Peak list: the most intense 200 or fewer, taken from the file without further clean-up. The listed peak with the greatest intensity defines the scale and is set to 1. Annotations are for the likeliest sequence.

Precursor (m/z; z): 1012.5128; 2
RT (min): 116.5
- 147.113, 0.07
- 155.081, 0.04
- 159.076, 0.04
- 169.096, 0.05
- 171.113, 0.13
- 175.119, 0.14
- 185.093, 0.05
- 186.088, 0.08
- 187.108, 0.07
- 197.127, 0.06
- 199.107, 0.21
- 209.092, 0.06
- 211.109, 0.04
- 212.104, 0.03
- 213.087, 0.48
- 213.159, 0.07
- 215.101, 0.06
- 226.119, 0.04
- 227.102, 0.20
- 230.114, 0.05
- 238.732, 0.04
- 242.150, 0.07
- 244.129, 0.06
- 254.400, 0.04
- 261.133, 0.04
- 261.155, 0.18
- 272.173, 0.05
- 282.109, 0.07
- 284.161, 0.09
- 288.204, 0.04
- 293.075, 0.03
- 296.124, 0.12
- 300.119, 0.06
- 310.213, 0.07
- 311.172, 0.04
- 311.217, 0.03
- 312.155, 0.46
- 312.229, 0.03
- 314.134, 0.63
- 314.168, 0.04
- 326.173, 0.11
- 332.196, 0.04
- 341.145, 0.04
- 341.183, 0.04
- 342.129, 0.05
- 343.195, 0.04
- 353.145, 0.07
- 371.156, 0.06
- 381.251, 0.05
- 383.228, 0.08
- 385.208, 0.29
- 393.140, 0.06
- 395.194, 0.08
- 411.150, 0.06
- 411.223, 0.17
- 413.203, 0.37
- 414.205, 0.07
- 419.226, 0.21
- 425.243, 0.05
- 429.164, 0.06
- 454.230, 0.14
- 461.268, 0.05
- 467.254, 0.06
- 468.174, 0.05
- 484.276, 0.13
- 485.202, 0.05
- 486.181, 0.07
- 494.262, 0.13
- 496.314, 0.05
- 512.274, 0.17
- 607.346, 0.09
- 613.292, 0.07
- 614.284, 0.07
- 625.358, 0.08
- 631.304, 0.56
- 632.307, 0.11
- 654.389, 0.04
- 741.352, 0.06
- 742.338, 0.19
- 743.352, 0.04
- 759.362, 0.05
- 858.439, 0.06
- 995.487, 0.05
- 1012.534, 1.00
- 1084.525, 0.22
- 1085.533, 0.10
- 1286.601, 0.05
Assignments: y1+ at 147.113, y2+ at 261.155, y3+ at 332.196, y4+ at 419.226, y6+ at 631.304, y7+ at 759.362, y8+ at 858.439, y10+ at 1084.525, y12+ at 1286.601, b2+ at 199.107, b3+ at 314.134, b4+ at 413.203, b5+ at 512.274, b6+ at 625.358, y2-NH3+ at 244.129, y6-H2O+ at 613.292, y6-NH3+ at 614.284, y7-H2O+ at 741.352, y7-NH3+ at 742.338, b3-H2O+ at 296.124, b4-H2O+ at 395.194, b5-H2O+ at 494.262, b6-H2O+ at 607.346, a2+ at 171.113, a4+ at 385.208, a5+ at 484.276, int(SA) at 159.076, int(PD-CO) at 185.093, int(AN) at 186.088, int(DV-CO) at 187.108, int(PE-H2O) at 209.092, int(PD) at 213.087, int(VL) at 213.159, int(DV) at 215.101, int(QP) at 226.119, int(PE) at 227.102, int(SDP-H2O) at 282.109, int(SDP) at 300.119, int(PDV) at 312.155, int(VVL) at 312.229, int(PEV) at 326.173, int(QPD) at 341.145, int(DPE) at 342.129, int(PDSA) at 371.156, int(PDVV) at 411.223, int(SDPE) at 429.164, int(PEVQ) at 454.230, int(PDSAN) at 485.202, b4+ isotope at 414.205, y6+ isotope at 632.307, y10+ isotope at 1085.533
Peptide: TPDVVLLSDPEVQPDSANK
Match confidence: 0.99
Modified residues: none; Formula: C87H142N22O33; Calculated mass: 2023.0110 Da; Error: +0.0 ppm; Matched intensity: 71%; From protein: Flagellar associated protein (CHLRE_12g487700v5, A0A2K3D2B3); Protein positions: 536-554; Observed mass: 2023.011 Da; Order not shown by the fragments: T1-P2, S8-D9, P10-E11, P14-D15

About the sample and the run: Organism(s): Chlamydomonas reinhardtii. Conditions of this sample: strain: M32; genotype: wild type; material: isolated cilia. Peptides were generated by digestion with trypsin. Mass spectrometer Q Exactive HF, fragmentation HCD.